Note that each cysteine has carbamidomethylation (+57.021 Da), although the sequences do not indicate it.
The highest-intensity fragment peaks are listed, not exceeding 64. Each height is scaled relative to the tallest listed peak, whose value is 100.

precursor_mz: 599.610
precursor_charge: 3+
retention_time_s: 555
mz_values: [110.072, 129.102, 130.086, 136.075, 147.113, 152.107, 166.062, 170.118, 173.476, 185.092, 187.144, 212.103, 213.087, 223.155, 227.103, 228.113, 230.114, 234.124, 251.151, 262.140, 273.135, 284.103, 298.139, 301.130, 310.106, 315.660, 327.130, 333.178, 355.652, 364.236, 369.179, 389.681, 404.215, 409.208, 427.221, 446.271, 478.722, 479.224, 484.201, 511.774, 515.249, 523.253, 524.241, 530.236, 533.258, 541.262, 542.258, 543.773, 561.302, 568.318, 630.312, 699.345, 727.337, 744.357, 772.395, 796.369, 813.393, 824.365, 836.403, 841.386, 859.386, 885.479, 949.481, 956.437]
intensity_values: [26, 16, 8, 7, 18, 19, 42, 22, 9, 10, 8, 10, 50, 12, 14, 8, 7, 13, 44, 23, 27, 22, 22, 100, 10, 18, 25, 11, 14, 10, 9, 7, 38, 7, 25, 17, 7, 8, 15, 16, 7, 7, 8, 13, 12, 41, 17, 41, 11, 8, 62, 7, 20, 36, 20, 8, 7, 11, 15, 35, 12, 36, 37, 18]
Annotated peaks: y1 = 147.113, y2 = 262.140, y3 = 333.178, y4 = 404.215, y5 = 533.258, y6 = 630.312, y6²⁺ = 315.660, y7 = 744.357, y8 = 859.386, y9 = 956.437, y9²⁺ = 478.722, b2 = 301.130, b5 = 727.337, b6 = 841.386, y1-H2O = 129.102, y1-NH3 = 130.086, y5-H2O = 515.249, b6-NH3 = 824.365, a2 = 273.135, a5 = 699.345, a6 = 813.393, int. PEA = 298.139, int. NPD = 327.130, int. PEAA = 369.179, int. PDK(+86.04) = 427.221, int. PEAAD = 484.201, int. PDK(+86.04)N = 541.262, H immonium = 110.072, Y immonium = 136.075, y9²⁺+i = 479.224
Match: YHPDK(+86.04)NPDNPEAADK
Probability: 0.90
Other candidates: -
Modified residues: hydroxyisobutyrylation on K5 | Matched intensity: 53% | Backbone bonds with an ion: 11 of 14 | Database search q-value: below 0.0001 | From protein: DnaJ homolog subfamily C member 5 (Dnajc5, P60904) | Location: 42-56 | Taxon: Mus musculus | Neutral mass: 1795.808 Da | Order not fixed by the main ion series: Y1-H2, P3-K5

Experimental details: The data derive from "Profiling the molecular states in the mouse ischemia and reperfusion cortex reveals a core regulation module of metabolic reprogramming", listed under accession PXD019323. Organism(s): Mus musculus. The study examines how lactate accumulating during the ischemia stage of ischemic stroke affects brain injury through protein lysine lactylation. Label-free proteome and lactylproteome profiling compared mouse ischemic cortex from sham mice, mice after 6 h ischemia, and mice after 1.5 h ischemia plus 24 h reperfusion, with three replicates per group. The proteins were cleaved with trypsin. Spectra from Q Exactive Plus, fragmentation method HCD.